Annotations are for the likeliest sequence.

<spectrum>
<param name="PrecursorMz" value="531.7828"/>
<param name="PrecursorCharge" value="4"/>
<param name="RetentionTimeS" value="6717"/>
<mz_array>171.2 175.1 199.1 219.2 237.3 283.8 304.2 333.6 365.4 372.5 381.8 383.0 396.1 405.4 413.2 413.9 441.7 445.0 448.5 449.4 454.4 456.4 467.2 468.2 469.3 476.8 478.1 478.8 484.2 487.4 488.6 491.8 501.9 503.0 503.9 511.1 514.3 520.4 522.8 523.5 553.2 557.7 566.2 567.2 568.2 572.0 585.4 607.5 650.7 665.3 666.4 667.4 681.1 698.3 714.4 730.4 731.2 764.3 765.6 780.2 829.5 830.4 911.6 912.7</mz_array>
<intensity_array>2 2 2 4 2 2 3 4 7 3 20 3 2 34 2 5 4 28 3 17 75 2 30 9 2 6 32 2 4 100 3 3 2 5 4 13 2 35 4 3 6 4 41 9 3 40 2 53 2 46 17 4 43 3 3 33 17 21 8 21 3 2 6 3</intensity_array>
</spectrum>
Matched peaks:
y1	175.1
y2	304.2
y3	467.2
y4	566.2
y5	665.3
y6	764.3
y8²⁺	491.8
y11²⁺	698.3
b7²⁺	572.0
b7³⁺	381.8
b8²⁺	607.5
b8³⁺	405.4
b9²⁺	681.1
b9³⁺	454.4
b10²⁺	730.4
b10³⁺	487.4
b11²⁺	780.2
b11³⁺	520.4
b12²⁺	829.5
y3 isotope	468.2
y4 isotope	567.2
y5 isotope	666.4
First choice: [+229.1629]-LRDDFEHAFVVVYER - very strong, 99%
Modifications: a TMT 6/10/11-plex tag on the N-terminus; Calculated monoisotopic mass: 2123.1003 Da; Share of listed intensity explained: 73%; Cleavages seen: 9 of 14; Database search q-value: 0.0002; Precursor neutral mass: 2123.102 Da; Order not shown by the fragments: L1-D4, F5-H7

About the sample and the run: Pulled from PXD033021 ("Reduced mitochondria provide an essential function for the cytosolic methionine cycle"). The sample was obtained from Paratrimastix pyriformis. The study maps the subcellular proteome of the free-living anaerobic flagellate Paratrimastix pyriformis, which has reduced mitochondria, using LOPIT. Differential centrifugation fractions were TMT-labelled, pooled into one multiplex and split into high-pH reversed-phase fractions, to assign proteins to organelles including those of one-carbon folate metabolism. Conditions of this sample: material: cells; tmt channels: differential centrifugation subcellular fractions (LOPIT). Proteins were subjected to digestion with trypsin. Fragment spectra were generated by CID and measured on Orbitrap Fusion. Expect fragment mass errors of up to 0.5 m/z.